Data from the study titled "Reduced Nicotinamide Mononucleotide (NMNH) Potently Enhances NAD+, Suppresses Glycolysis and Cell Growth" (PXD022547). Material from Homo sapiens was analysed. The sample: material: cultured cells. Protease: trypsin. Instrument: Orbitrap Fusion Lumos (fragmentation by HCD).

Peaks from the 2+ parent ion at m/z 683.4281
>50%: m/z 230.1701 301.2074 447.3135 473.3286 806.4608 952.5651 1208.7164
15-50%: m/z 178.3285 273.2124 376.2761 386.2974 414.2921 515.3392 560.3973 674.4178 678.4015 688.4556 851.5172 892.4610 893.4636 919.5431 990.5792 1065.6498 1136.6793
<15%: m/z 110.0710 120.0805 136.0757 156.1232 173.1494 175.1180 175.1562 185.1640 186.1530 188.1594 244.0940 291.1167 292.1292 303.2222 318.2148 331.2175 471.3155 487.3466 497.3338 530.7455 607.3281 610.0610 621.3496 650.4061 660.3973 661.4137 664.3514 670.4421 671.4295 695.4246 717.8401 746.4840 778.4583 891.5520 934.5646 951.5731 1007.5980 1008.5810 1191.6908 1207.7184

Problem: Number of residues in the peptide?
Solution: Its length is 8 residues.

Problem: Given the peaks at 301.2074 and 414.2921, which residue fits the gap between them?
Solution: Peak-to-peak difference 113.0847; matches leucine or isoleucine (L/I), residue mass 113.0841.

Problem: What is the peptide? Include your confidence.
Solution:
1. (tmt)-AITYQIAK(tmt) (confidence 0.99)

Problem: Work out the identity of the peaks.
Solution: imm(Y) (136.0757), tag ion (230.1701), a(1)+ (273.2124), internal-YQ (292.1292), b(1)+ (301.2074), y(1)+ (376.2761), a(2)+ (386.2974), b(2)+ (414.2921), y(2)+ (447.3135), a(3)+ (487.3466), b(3)-H2O+ (497.3338), b(3)+ (515.3392), y(3)+ (560.3973), a(4)+ (650.4061), b(4)-H2O+ (660.3973), y(4)-H2O+ (670.4421), y(4)-NH3+ (671.4295), parent-H2O++ (674.4178), b(4)+ (678.4015), y(4)+ (688.4556), b(5)+ (806.4608), y(5)+ (851.5172), a(6)+ (891.5520), b(6)+ (919.5431), y(6)-H2O+ (934.5646), y(6)+ (952.5651), b(7)+ (990.5792), y(7)+ (1065.6498)